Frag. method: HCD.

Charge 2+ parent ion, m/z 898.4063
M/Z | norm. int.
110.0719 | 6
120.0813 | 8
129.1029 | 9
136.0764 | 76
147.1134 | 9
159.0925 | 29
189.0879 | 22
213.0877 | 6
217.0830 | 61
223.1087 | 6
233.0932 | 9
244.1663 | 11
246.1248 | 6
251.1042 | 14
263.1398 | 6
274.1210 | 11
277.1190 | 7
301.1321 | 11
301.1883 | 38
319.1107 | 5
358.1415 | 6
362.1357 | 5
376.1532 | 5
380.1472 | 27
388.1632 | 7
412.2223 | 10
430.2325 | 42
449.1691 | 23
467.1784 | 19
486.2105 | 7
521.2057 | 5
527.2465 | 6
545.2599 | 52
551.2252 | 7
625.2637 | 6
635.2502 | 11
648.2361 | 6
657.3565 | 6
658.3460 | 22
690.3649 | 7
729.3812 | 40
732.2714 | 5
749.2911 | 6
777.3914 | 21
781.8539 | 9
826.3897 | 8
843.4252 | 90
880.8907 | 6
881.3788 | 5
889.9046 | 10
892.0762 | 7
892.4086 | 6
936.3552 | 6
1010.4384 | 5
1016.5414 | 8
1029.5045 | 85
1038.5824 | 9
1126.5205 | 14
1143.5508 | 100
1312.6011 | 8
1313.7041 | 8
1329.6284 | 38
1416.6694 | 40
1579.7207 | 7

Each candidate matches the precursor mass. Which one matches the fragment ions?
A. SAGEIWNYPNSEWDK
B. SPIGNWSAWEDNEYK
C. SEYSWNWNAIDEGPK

C fits best.

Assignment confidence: 0.99
Fragment assignments:
y1 147.11
y2 244.17
y3 301.19
y4 430.23
y5 545.26
y6 658.35
y7 729.38
y8 843.43
y9 1029.50
y10 1143.55
y11 1329.63
y12 1416.67
y13 1579.72
b2 217.08
b3 380.15
b4 467.18
y1-H2O 129.10
y4-H2O 412.22
y5-H2O 527.25
y10-NH3 1126.52
y11-NH3 1312.60
y13-NH3++ 781.85
b3-H2O 362.14
b4-H2O 449.17
b5-H2O 635.25
b6-H2O 749.29
b7-NH3 936.36
a2 189.09
internal YS-CO 223.11
internal YS-H2O 233.09
internal SW-CO 246.12
internal YS 251.10
internal SW 274.12
internal WN 301.13
internal SWN 388.16
internal NWNA 486.21
internal YSWN 551.23
Imm-Y 136.08
Imm-W 159.09